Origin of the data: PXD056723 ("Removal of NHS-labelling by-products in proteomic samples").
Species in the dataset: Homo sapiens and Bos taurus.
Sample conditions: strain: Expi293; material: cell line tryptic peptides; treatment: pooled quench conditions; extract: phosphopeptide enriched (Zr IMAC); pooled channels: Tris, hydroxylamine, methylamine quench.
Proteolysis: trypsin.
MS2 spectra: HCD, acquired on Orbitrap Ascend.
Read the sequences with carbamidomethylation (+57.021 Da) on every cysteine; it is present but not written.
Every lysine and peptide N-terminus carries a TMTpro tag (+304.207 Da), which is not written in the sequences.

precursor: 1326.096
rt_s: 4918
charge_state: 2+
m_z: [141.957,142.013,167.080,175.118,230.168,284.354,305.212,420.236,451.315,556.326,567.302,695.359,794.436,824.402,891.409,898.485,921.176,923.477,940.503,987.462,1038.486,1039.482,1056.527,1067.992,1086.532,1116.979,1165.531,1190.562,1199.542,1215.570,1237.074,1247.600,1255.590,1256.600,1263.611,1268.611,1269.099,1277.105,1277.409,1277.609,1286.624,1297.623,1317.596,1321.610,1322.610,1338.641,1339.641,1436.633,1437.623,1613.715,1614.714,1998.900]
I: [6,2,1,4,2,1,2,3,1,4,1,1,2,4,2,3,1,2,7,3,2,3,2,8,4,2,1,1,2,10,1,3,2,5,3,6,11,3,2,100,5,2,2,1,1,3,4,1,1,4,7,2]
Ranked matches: {"DFQEYVEPGEDFPAS[Phospho]PQRR": "99%"}
Formula: C108[13C]7H169N28[15N]2O40P
Calculated mass: 2650.2026 Da
Matched intensity: 28%
Bond coverage: 11 of 18
Measured neutral mass: 2650.177 Da
Residues the ladder does not order: P8-D11, P13-S15, P16-R18
Annotation:
| m/z | ion |
|---|---|
| 1215.570 | b7 |
| 940.503 | y8-H3PO4 |
| 1614.714 | b11 13C |
| 175.118 | y1 |
| 824.402 | b4 |
| 1339.641 | y12-H3PO4 13C |
| 556.326 | y4 |
| 1613.715 | b11 |
| 1086.532 | b6 |
| 420.236 | b1 |
| 1338.641 | y12-H3PO4 |
| 987.462 | b5 |
| 1039.482 | y8 13C |
| 1277.105 | precursor-H3PO4++ |
| 1038.486 | y8 |
| 305.212 | tag ion |
| 891.409 | y7 |
| 567.302 | b2 |
| 695.359 | b3 |